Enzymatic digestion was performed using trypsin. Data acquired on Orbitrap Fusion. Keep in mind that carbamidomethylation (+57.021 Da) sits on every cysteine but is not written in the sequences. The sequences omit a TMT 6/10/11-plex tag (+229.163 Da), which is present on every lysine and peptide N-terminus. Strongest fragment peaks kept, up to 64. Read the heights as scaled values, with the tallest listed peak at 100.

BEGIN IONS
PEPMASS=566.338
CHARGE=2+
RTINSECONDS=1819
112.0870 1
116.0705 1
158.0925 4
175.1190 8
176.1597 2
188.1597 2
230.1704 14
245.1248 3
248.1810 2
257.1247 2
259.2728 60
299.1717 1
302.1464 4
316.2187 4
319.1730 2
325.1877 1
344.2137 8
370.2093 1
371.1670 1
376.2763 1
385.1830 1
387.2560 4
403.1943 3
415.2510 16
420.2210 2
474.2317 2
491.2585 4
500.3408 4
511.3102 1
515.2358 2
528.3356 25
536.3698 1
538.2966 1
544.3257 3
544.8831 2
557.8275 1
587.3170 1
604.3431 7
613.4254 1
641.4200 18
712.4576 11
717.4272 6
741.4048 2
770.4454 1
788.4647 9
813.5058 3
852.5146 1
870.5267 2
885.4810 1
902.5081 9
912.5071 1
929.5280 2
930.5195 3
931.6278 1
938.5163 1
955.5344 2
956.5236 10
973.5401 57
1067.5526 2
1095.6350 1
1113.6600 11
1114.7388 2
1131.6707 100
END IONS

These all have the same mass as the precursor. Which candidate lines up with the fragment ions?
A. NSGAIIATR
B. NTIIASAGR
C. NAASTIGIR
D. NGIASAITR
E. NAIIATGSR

E = NAIIATGSR. Matches (b and y ions) = 3 for A, 3 for B, 5 for C, 3 for D and 14 for E.

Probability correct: 99%
Ion assignments:
1131.6707,prec
528.3356,b(3)
641.4200,b(4)
415.2510,b(2)
230.1704,intact tag
712.4576,b(5)
788.4647,y(8)
344.2137,b(1)
175.1190,y(1)
604.3431,y(6)
717.4272,y(7)
158.0925,y(1)-NH3
387.2560,a(2)
491.2585,y(5)
316.2187,a(1)
500.3408,a(3)
302.1464,y(3)-NH3
403.1943,y(4)-NH3
813.5058,b(6)
245.1248,y(2)-NH3
474.2317,y(5)-NH3
420.2210,y(4)
870.5267,b(7)
319.1730,y(3)
557.8275,prec-NH3^2
112.0870,immonium R-NH3
613.4254,a(4)
587.3170,y(6)-NH3
511.3102,b(3)-NH3
852.5146,b(7)-H2O